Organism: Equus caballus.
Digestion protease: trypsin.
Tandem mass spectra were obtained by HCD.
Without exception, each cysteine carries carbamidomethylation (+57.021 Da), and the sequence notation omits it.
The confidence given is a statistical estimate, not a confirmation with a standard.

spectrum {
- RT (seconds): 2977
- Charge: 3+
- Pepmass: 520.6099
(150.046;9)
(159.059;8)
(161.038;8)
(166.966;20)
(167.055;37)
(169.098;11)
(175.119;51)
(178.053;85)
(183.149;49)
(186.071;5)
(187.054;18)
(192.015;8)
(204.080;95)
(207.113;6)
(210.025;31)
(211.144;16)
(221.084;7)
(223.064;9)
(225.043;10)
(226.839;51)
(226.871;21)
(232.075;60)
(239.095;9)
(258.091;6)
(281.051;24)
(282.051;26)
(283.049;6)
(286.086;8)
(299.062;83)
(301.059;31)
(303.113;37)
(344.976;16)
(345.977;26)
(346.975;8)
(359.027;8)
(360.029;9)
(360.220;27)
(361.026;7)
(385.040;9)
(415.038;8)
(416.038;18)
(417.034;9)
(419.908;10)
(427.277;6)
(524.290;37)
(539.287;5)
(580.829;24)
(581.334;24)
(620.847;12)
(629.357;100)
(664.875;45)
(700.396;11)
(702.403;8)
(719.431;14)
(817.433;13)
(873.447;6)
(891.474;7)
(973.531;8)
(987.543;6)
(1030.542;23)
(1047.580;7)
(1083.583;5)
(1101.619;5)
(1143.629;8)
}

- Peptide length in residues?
  Number of residues: 14.

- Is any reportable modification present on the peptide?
  No, nothing to report.

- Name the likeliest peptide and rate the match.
  CAAPLGGVDFQLRR (99%)

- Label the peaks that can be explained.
  169.098 is internal AP; 175.119 is y1; 183.149 is internal PL-CO; 204.080 is a2; 211.144 is internal PL; 232.075 is b2; 303.113 is b3; 360.220 is y5^2; 419.908 is y11^3; 427.277 is y3-NH3; 524.290 is y9^2; 580.829 is y10^2; 581.334 is y10^2 13C; 620.847 is y11-NH3^2; 629.357 is y11^2; 664.875 is y12^2; 700.396 is y13^2; 702.403 is y5-NH3; 719.431 is y5; 817.433 is y6-NH3; 1030.542 is y9-NH3; 1143.629 is y10-NH3